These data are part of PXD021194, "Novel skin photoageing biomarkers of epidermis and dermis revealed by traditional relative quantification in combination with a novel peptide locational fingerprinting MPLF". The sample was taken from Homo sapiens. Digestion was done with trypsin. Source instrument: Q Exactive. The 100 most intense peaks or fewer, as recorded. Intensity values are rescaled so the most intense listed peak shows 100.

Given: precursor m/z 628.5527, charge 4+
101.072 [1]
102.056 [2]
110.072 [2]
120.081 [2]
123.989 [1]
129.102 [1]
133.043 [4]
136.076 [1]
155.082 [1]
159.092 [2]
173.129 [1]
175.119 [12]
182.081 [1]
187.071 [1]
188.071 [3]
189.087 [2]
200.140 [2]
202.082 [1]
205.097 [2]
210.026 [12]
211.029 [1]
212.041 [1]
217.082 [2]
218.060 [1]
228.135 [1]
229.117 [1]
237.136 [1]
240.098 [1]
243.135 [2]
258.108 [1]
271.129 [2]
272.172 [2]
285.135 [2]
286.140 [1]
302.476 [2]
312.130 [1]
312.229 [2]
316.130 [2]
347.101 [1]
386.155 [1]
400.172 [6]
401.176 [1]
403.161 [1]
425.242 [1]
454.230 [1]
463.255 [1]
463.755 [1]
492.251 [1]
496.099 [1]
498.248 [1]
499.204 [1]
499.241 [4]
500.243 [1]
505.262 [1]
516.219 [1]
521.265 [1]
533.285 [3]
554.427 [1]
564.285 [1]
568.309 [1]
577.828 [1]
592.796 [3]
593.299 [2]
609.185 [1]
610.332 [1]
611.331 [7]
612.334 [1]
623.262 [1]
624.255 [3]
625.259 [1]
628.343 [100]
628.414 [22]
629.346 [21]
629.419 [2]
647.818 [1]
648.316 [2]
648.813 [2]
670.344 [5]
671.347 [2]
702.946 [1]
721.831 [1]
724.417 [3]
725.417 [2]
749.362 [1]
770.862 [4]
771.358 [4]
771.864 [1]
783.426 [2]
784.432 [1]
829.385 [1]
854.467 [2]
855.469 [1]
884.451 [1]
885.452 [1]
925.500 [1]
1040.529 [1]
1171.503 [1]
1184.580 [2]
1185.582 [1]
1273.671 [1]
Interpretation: FHVNLLC[+57.0215]GEEQGSDAALHFNPR [high]
Formula: C109H163N33O34S; Calculated mass: 2510.1761 Da; Share of listed intensity explained: 24%; Backbone bonds with an ion: 15 of 21; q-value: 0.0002; From protein: Galectin-7 (LGALS7, P47929); Residues: 33-54; Measured neutral mass: 2510.182 Da; Order not shown by the fragments: F1-H2, V3-N4, G8-Q11, F19-N20
Peak identities:
175.119 y1
272.172 y2
533.285 y4
670.344 y5
783.426 y6
854.467 y7
925.500 y8
463.255 y8++
1040.529 y9
564.285 y10++
1184.580 y11
592.796 y11++
285.135 b2
498.248 b4
611.331 b5
724.417 b6
884.451 b7
647.818 y12-H2O++
648.316 y12-NH3++
258.108 internal-DAA
347.101 internal-C[+57.0215]GE
101.072 imm(Q)
102.056 imm(E)
110.072 imm(H)
120.081 imm(F)
133.043 imm(C(cam))
286.140 b2 isotope
593.299 y11++ isotope
612.334 b5 isotope
648.813 y12-NH3++ isotope
671.347 y5 isotope
725.417 b6 isotope
784.432 y6 isotope
855.469 y7 isotope
885.452 b7 isotope
1185.582 y11 isotope